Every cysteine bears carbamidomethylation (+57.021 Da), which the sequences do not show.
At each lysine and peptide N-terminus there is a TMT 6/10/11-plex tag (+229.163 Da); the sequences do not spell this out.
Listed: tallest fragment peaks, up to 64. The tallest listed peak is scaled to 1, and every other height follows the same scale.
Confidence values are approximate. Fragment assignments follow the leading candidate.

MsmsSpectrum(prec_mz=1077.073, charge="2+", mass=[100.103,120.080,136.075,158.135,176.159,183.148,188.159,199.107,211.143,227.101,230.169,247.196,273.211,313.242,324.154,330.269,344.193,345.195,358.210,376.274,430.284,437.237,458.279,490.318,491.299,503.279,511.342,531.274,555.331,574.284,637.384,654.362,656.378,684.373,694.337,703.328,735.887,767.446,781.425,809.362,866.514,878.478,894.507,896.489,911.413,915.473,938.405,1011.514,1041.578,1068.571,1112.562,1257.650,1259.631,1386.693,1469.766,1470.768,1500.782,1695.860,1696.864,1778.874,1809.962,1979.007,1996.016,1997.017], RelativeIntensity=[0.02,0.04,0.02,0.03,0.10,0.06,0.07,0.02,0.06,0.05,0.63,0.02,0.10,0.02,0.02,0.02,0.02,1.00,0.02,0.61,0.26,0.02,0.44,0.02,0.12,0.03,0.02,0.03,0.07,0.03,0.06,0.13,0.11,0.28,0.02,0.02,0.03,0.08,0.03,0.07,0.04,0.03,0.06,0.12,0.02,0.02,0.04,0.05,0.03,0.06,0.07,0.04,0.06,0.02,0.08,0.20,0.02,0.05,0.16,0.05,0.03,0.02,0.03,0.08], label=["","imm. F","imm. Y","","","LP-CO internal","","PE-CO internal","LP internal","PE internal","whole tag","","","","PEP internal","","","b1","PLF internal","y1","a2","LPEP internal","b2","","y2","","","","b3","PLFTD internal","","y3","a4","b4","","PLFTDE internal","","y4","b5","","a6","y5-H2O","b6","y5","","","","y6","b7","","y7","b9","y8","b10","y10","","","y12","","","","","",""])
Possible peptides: {"DLPEPLFTDELYDK": 0.99}
Modifications: only the fixed ones | Chemical formula: C94[13C]8H155N17[15N]2O31 | Theoretical neutral mass: 2152.1345 Da | Bonds covered: 13 of 13 | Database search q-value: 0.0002 | From protein: Active breakpoint cluster region-related protein (NEMVEDRAFT_v1g239294, A7RM51) | Protein's organism: Nematostella vectensis | Order not fixed by the main ion series: none

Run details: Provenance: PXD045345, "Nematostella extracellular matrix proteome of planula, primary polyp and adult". Sampled organism(s): Nematostella vectensis. The study defines the extracellular matrix proteome (matrisome) of the sea anemone Nematostella vectensis and how it changes across life stages. Decellularized mesoglea from planula larvae (3 dpf), primary polyps (10 dpf) and adults was analysed in biological triplicates by TMT9plex quantitative proteomics with high pH fractionation. Sample conditions: material: decellularized mesoglea (extracellular matrix). Proteins were cut into peptides with trypsin. The instrument was Q Exactive.